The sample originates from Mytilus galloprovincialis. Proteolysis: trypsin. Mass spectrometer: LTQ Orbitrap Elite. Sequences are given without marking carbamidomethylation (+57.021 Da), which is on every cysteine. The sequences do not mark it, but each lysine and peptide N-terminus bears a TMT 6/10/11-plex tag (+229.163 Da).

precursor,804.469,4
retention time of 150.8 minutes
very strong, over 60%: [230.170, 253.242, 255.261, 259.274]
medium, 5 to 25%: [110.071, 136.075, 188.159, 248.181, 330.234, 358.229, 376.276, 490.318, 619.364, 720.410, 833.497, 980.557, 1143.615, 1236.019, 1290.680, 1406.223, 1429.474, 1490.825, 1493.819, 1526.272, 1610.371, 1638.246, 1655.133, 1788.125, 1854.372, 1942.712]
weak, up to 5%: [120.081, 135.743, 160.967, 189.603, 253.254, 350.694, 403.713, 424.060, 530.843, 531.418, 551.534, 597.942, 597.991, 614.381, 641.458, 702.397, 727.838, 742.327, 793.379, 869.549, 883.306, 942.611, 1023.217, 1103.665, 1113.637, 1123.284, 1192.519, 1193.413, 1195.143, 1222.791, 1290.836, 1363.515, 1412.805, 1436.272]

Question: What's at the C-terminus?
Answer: Lysine, symbol K.

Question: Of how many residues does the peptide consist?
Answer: The peptide is 20 residues long.

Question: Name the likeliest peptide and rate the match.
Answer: GAPLKTPVTEDKFYFLTENK
Chance of being right: 99%
Also possible: none found

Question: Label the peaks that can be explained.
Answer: y1+ 376.276; y2+ 490.318; y3+ 619.364; y4+ 720.410; y5+ 833.497; y6+ 980.557; y7+ 1143.615; y8+ 1290.680; b2+ 358.229; b8+ 1222.791; y4-H2O+ 702.397; a2+ 330.234; immonium F 120.081; immonium Y 136.075; intact tag 230.170

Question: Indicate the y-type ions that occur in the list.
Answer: y1, y2, y3, y4, y5, y6, y7 and y8.

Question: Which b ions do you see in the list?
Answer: b2 and b8.

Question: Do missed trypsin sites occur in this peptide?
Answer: It contains 2, located after K5 and K12.

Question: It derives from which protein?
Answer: Electron transfer flavoprotein-ubiquinone oxidoreductase (MGAL_10B066742, A0A8B6ECM9), residues 122 to 141.